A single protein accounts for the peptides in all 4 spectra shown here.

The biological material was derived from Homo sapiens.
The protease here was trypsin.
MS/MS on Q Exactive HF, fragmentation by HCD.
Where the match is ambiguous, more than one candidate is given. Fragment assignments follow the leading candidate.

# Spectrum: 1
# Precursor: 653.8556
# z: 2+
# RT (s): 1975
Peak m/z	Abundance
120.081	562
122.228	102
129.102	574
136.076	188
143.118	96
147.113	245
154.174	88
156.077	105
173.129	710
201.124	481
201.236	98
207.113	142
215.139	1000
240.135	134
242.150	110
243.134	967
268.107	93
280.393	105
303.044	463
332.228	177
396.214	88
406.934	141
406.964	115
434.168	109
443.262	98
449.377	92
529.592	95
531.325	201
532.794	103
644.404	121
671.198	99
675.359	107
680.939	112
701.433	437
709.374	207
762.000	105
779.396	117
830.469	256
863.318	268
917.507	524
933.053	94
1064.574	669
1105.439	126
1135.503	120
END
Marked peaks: 147.11 (y1); 332.23 (y3); 531.33 (y5); 644.40 (y6); 701.43 (y7); 830.47 (y8); 917.51 (y9); 1064.57 (y10); 532.79 (y10++); 243.13 (b2); 129.10 (y1-H2O); 443.26 (y4-NH3); 215.14 (a2); 242.15 (int. GLA); 120.08 (imm. F)
Putative peptide: LEFSEGLAQGKK (99%)

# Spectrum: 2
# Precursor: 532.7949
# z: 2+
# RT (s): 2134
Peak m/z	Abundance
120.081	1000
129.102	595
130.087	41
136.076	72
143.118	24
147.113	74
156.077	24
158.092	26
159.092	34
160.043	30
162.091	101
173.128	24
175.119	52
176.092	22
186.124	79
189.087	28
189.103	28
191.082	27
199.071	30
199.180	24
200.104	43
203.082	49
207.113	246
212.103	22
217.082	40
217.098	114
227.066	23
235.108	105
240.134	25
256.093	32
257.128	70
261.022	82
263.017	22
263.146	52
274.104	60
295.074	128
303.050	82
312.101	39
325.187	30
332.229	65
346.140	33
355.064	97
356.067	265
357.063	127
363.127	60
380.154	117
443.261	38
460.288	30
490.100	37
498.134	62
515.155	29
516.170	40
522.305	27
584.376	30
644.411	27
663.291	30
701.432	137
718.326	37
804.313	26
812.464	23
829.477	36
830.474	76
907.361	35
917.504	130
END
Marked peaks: 147.11 (y1); 332.23 (y3); 460.29 (y4); 644.41 (y6); 701.43 (y7); 830.47 (y8); 917.50 (y9); 235.11 (b2); 129.10 (y1-H2O); 130.09 (y1-NH3); 443.26 (y4-NH3); 812.46 (y8-H2O); 217.10 (b2-H2O); 346.14 (b3-H2O); 207.11 (a2); 186.12 (int. GK); 189.09 (int. SE-CO); 199.07 (int. SE-H2O); 200.10 (int. AQ); 217.08 (int. SE); 256.09 (int. SEG-H2O); 274.10 (int. SEG); 120.08 (imm. F)
Putative peptide: FSEGLAQGKK (99%)

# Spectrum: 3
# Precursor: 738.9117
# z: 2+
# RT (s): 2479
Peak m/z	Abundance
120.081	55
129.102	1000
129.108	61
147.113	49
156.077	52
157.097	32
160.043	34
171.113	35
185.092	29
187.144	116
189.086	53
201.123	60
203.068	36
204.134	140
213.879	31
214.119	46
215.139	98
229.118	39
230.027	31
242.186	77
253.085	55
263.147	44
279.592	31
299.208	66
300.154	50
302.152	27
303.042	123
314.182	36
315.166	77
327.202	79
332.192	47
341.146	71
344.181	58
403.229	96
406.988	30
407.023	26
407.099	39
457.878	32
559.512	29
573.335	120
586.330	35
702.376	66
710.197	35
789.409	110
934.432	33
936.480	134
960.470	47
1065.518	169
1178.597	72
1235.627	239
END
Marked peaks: 147.11 (y1); 204.13 (y2); 332.19 (y3); 403.23 (y4); 573.34 (y6); 702.38 (y7); 789.41 (y8); 936.48 (y9); 1065.52 (y10); 1178.60 (y11); 1235.63 (y12); 242.19 (b2); 299.21 (b3); 129.10 (y1-H2O); 314.18 (y3-H2O); 315.17 (y3-NH3); 300.15 (int. GLE); 120.08 (imm. F)
Putative peptide: IKGLEFSEGLAQGK (99%)

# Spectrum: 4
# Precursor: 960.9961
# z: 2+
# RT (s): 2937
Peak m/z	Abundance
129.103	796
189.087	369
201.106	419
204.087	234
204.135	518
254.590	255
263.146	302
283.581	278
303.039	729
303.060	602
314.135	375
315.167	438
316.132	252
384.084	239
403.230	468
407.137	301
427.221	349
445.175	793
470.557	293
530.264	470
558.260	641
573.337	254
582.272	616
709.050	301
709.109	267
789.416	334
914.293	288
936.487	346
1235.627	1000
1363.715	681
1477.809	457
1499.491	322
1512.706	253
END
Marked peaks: 204.14 (y2); 403.23 (y4); 573.34 (y6); 789.42 (y8); 936.49 (y9); 1235.63 (y12); 1363.72 (y13); 316.13 (b3); 445.18 (b4); 558.26 (b5); 129.10 (y1-H2O); 315.17 (y3-NH3); 201.11 (a2); 530.26 (a5); 314.14 (int. PSE); 427.22 (int. PSEI)
Putative peptide: MPSEIKGLEFSEGLAQGK (99%)

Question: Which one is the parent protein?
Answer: Noggin (NOG, Q13253).

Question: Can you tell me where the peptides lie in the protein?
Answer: MPSEIKGLEFSEGLAQGK (116-133), IKGLEFSEGLAQGK (120-133), LEFSEGLAQGKK (123-134), FSEGLAQGKK (125-134).

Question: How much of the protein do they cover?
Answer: Residue count: 19 covered of 232 total (8%).